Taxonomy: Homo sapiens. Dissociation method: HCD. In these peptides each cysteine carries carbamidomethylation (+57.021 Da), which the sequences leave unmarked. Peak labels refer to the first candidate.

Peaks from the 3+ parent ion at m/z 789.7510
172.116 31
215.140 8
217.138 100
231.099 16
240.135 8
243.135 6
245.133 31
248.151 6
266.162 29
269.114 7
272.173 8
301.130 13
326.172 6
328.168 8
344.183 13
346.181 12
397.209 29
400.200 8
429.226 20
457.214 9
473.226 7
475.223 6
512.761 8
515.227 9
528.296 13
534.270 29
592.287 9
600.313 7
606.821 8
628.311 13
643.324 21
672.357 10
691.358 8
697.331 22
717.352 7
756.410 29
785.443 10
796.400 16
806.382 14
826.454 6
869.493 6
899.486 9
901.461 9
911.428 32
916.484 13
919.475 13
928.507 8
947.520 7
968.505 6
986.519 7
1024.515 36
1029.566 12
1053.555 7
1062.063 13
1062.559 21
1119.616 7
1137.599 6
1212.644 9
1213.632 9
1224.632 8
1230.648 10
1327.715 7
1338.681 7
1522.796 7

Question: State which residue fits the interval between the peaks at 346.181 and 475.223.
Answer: The gap comes to 129.042. The residue that fits is glutamate (E), residue mass 129.043.

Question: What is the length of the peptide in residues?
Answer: 20 residues long.

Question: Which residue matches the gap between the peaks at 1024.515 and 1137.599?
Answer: The gap equals 113.084 and corresponds to leucine or isoleucine (L/I), which has a residue mass of 113.084.

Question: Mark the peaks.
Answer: y2 +YS = 269.114; y3 +K = 397.209; y4 +H = 534.270; y5 +Y = 697.331; y6 +V = 796.400; y7 +D = 911.428; y8 +I = 1024.515; y8(2+) = 512.761; y9 +I = 1137.599; y10 +S = 1224.632; y11 +N = 1338.681; y13 +AL = 1522.796; y18(2+) = 1062.063; b2 +ML = 245.133; b3 +T = 346.181; b4 +E = 475.223; b6 +LE = 717.352; b8 +KA = 916.484; b9 +L = 1029.566; b11 +NS = 1230.648; y18-NH3(2+) = 1053.555; b3-H2O = 328.168; b4-H2O = 457.214; b11-H2O = 1212.644; b11-H2O(2+) = 606.821; a2 = 217.138; int LT = 215.140; int TE = 231.099; int EL = 243.135; int HK = 266.162; int YH = 301.130; int LTE-H2O = 326.172; int LTE = 344.183; int VYH = 400.200; int YHK = 429.226; int TELE = 473.226; int DVYH = 515.227; int VYHK = 528.296; int YHKY = 592.287; y18(2+) M+1 = 1062.559

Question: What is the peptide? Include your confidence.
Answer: MLTELEKALNSIIDVYHKYS (confidence 99%)

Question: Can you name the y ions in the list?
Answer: y2, y3, y4, y5, y6, y7, y8, y9, y10, y11, y13 and y18.